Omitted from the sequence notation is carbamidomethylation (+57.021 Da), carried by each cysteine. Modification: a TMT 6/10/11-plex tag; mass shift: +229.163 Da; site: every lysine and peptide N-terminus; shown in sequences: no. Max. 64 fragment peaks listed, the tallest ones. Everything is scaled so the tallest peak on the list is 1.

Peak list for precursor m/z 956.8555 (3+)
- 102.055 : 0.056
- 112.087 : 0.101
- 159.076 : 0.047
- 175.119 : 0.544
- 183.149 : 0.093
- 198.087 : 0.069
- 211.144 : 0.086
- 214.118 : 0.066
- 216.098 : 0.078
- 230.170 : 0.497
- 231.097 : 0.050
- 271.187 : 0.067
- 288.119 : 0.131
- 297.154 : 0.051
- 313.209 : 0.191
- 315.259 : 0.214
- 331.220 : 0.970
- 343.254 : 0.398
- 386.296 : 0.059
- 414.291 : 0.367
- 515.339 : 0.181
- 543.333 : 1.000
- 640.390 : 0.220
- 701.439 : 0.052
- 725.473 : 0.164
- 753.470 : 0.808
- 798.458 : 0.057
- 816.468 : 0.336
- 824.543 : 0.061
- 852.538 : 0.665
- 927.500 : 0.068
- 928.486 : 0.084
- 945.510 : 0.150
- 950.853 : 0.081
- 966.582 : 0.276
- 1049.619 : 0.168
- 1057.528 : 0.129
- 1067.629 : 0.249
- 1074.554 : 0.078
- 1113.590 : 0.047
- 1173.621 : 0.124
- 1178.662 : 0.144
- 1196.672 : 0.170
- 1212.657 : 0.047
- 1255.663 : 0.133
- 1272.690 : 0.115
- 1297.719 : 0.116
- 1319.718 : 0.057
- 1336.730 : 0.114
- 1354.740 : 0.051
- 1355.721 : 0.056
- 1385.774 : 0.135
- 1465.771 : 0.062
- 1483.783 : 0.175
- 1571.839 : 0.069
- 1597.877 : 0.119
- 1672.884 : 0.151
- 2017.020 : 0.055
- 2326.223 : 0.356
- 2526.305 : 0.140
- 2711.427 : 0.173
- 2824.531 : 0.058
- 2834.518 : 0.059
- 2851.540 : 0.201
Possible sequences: {"LAEPIVNTETGEIVVEEGTVLDRR": "99%"}
Calculated mass: 2867.5443 Da | Explained intensity: 92% | Bond coverage: 19 of 23 | Source protein: DNA-directed RNA polymerase subunit beta (rpoB, Q932F8) | Location: 290-313 | Species: Staphylococcus aureus | Measured neutral mass: 2867.545 Da | Residues whose order the peaks leave open: G18-D22
Peak labels: imm(E) at 102.055, imm(R-NH3) at 112.087, TG internal at 159.076, y1 at 175.119, PI-CO internal at 183.149, NT-H2O internal at 198.087, PI internal at 211.144, VN internal at 214.118, NT internal at 216.098, tag ion at 230.170, TE internal at 231.097, ETG internal at 288.119, y2-H2O at 313.209, a1 at 315.259, y2 at 331.220, b1 at 343.254, a2 at 386.296, b2 at 414.291, a3 at 515.339, b3 at 543.333, b4 at 640.390, a5 at 725.473, b5 at 753.470, y7-H2O at 798.458, y7 at 816.468, a6 at 824.543, b6 at 852.538, y8-H2O at 927.500, y8-NH3 at 928.486, y8 at 945.510, p-H2O 3+ at 950.853, b7 at 966.582, b8-H2O at 1049.619, y9-NH3 at 1057.528, b8 at 1067.629, y9 at 1074.554, y10 at 1173.621, b9-H2O at 1178.662, b9 at 1196.672, y11-NH3 at 1255.663, y11 at 1272.690, b10 at 1297.719, b11-H2O at 1336.730, b11 at 1354.740, y12 at 1385.774, b12-H2O at 1465.771, b12 at 1483.783, y14 at 1571.839, y15 at 1672.884, y18 at 2017.020, y21 at 2326.223, y23 at 2526.305

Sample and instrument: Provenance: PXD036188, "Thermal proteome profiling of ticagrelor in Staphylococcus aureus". The sample comes from Staphylococcus aureus. The sample: tmt mix: ticagrelor doses and temperatures (2D thermal proteome profiling). Digestion was done with trypsin. Mass spectrometer: Q Exactive.